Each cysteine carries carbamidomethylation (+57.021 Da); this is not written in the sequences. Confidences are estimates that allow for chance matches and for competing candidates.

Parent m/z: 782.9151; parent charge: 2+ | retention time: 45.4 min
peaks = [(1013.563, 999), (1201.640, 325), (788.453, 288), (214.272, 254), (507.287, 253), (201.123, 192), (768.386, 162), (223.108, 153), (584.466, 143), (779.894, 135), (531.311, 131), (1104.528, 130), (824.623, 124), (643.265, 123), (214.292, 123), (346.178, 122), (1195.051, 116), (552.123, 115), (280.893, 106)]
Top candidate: ISYSTPQGK[Lactyl]GEVVK (possible)
Observed mass: 1563.816 Da
Annotated peaks: 201.123 [b2] | 346.178 [b3-H2O] | 507.287 [y9^2] | 531.311 [y5] | 788.453 [y7] | 1013.563 [y9] | 1201.640 [y11]

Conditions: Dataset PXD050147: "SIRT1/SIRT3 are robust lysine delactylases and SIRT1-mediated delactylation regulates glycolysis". Species sampled: Homo sapiens. The sample: strain: HepG2; material: cells; health: hepatoblastoma; genotype: SIRT1 knockout; extract: lysine lactylation peptide enrichment (pan anti-Kla). Digestion: trypsin. Tandem mass spectra were obtained on Q Exactive HF by means of HCD fragmentation.